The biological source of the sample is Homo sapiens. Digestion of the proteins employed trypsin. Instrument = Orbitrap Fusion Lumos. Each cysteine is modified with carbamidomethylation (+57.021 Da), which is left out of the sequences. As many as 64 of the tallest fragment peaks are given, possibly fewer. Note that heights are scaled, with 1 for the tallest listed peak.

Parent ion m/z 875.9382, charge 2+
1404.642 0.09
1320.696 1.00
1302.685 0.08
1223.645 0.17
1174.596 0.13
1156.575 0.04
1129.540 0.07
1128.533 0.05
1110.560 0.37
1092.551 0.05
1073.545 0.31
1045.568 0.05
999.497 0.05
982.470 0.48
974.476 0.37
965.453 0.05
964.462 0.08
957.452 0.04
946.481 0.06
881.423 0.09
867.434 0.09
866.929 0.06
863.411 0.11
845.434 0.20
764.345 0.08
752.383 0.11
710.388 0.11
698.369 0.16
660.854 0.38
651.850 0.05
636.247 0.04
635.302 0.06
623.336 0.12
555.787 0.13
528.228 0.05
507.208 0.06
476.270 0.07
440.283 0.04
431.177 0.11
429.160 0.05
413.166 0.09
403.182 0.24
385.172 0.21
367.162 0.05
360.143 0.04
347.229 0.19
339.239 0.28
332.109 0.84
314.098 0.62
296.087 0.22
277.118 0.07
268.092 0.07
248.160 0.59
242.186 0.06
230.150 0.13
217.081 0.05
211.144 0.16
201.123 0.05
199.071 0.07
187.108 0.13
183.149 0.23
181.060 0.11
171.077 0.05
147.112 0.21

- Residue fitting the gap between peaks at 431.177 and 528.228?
  The gap is 97.051, which matches proline (P), residue mass 97.053.

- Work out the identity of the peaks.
  y_1 at 147.112; internal PL-CO at 183.149; b_2-H2O at 199.071; internal VT at 201.123; internal PL at 211.144; b_2 at 217.081; y_2-H2O at 230.150; internal LK at 242.186; y_2 at 248.160; internal EF at 277.118; b_3-H2O at 314.098; b_3 at 332.109; internal PLK at 339.239; y_3 at 347.229; a_4 at 403.182; b_4-H2O at 413.166; b_4 at 431.177; internal PLKT at 440.283; y_4 at 476.270; internal TEEF at 507.208; b_5 at 528.228; y_9^2 at 555.787; y_5 at 623.336; y_11-H2O^2 at 651.850; y_11^2 at 660.854; internal PLKTEE at 698.369; y_12^2 at 710.388; y_6 at 752.383; y_7-H2O at 863.411; prec-H2O^2 at 866.929; prec-NH3^2 at 867.434; y_7 at 881.423; y_8-H2O at 964.462; y_8-NH3 at 965.453; y_8 at 982.470; b_9 at 999.497; y_9-H2O at 1092.551; y_9 at 1110.560; b_10 at 1128.533; y_10 at 1223.645; y_11-H2O at 1302.685; y_11 at 1320.696; b_12 at 1404.642

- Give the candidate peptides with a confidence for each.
  ESDVPLKTEEFEVTK (99%)

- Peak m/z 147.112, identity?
  The peak at m/z 147.112 is assigned to y_1, which represents the last residue (K), charge 1+.